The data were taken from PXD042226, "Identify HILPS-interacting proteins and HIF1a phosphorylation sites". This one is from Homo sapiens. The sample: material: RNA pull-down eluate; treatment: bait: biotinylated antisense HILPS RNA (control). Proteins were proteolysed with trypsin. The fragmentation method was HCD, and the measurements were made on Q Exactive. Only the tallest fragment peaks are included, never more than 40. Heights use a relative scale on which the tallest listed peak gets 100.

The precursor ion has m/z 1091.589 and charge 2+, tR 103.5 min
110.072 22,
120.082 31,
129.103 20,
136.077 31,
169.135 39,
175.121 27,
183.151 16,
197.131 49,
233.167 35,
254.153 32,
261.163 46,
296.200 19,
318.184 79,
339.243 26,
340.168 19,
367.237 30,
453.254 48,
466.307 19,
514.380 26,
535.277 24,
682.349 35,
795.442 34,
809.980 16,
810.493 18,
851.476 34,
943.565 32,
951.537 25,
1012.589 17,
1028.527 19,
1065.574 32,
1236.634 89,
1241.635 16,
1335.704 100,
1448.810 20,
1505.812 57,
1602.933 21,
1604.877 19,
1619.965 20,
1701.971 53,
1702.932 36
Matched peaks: y5 = 535.277; y6 = 682.349; y10 = 1065.574; y12 = 1236.634; y13 = 1335.704; y15 = 1505.812; y16 = 1604.877; y17²⁺ = 851.476; b2 = 261.163; b3 = 318.184; y1-H2O = 129.103; a2 = 233.167; internal PV-CO = 169.135; internal PV = 197.131; internal PVG = 254.153; internal PVGI = 367.237; internal PVGIV = 466.307; immonium F = 120.082; immonium Y = 136.077
Peptide candidates: {"IFGYPVGIVGNNGVLFSE(+14.02)SAK": 0.85, "something else": 0.15}
PTMs: methylation on E18
Calculated mass: 2181.1470 Da
Share of listed intensity explained: 60%
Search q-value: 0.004
Protein: Methylcrotonoyl-CoA carboxylase beta chain, mitochondrial (MCCC2, Q9HCC0)
Taxon: Homo sapiens
Order not fixed by the main ion series: I1-F2, G7-I8, G10-N11, N12-L15, S17-K21